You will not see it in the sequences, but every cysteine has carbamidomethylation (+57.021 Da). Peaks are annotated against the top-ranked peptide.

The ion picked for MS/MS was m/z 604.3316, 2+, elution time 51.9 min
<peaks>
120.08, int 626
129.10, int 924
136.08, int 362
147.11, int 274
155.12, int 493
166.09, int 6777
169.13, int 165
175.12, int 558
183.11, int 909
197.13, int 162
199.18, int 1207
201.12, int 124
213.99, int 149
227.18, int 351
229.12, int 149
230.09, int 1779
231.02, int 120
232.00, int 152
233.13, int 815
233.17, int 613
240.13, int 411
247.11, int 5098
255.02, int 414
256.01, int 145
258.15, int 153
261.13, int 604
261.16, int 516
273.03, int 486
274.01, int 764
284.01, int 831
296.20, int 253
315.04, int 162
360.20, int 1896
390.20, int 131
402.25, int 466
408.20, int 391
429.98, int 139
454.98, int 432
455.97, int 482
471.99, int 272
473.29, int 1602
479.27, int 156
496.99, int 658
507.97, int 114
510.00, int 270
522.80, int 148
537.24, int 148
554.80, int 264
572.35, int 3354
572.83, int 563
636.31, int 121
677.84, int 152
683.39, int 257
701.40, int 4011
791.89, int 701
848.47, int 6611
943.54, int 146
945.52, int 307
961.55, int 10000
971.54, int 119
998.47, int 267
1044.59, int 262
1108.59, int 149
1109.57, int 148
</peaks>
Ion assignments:
  175.12 y1 +R
  402.25 y3 +NL
  473.29 y4 +A
  572.35 y5 +V
  701.40 y6 +E
  848.47 y7 +F
  961.55 y8 +L
  1108.59 y9 +M(+15.99)
  554.80 y9 2+
  247.11 b2 +VM(+15.99)
  360.20 b3 +L
  636.31 b5 +FE
  683.39 y6-H2O
  943.54 y8-H2O
  1044.59 y9-CH4SO
  522.80 y9-CH4SO 2+
  183.11 b2-CH4SO
  296.20 b3-CH4SO
  201.12 int(EV-CO)
  229.12 int(EV)
  233.13 int(M(+15.99)L-CO)
  233.17 int(LF-CO)
  261.13 int(M(+15.99)L)
  261.16 int(LF)
  390.20 int(LFE)
  408.20 int(M(+15.99)LF)
  537.24 int(M(+15.99)LFE)
  120.08 immonium F
Proposed sequence: VM(+15.99)LFEVANLR
Probability correct: 99%
Modifications: oxidation on M2
Calculated monoisotopic mass: 1206.6431 Da
Precursor mass error: +4.6 ppm
Share of listed intensity explained: 66%
Cleavages seen: 8 of 9
Source protein: Synaptic vesicle membrane protein VAT-1 homolog-like (VAT1L, Q9HCJ6)
Order not shown by the fragments: N8-L9

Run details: The sample was taken from Homo sapiens. Fragmentation = HCD.